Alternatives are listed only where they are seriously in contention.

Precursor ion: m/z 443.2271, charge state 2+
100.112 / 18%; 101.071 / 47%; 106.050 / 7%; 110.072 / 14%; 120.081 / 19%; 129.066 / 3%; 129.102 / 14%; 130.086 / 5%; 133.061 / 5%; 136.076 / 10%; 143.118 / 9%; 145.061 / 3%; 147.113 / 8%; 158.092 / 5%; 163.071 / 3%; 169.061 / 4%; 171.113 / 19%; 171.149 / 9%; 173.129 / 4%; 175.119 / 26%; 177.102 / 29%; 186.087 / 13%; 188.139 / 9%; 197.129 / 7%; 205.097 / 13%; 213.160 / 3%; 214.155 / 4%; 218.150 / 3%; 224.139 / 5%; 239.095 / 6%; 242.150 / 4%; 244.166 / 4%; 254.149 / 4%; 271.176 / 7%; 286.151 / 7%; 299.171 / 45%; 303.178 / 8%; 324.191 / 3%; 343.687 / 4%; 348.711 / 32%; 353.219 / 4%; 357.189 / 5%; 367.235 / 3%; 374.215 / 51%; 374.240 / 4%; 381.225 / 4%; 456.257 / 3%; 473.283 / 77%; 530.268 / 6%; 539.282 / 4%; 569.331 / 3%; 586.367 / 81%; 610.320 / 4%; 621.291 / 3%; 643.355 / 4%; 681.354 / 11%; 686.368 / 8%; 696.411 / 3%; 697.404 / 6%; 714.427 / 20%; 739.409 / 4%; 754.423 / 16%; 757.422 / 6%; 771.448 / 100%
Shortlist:
* GFAAYGTAK [90%]
Molecular formula: C41H60N10O12
Precursor mass error: +0.5 ppm
Intensity explained: 14%
From protein: Uncharacterized oxidoreductase Rv0927c (Rv0927c, P9WGQ5)
Position in protein: 156-164
Taxon: Mycobacterium tuberculosis
Annotation: y1 +K (147.113) | y2 +A (218.150) | y5 +YGT (539.282) | y6 +A (610.320) | y7 +A (681.354) | b2 +GF (205.097) | y1-H2O (129.102) | y1-NH3 (130.086) | a2 (177.102) | Imm-F (120.081) | Imm-Y (136.076)
Looks chimeric with: IGQLVAQR (2+, m/z 442.77): b2 (171.113) | y1 (175.119) | b3 (299.171) | y2 (303.178) | y3 (374.215) | y4 (473.283) | y5 (586.367) | y6 (714.427) | y7 (771.448)

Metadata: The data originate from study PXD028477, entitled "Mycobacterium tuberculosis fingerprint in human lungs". Organisms in this study: Homo sapiens and Mycobacterium tuberculosis H37Rv. Recorded for this sample: material: exhaled breath condensate; extract: total protein, trypsin digest. Digest: trypsin. Source instrument: Q Exactive HF-X.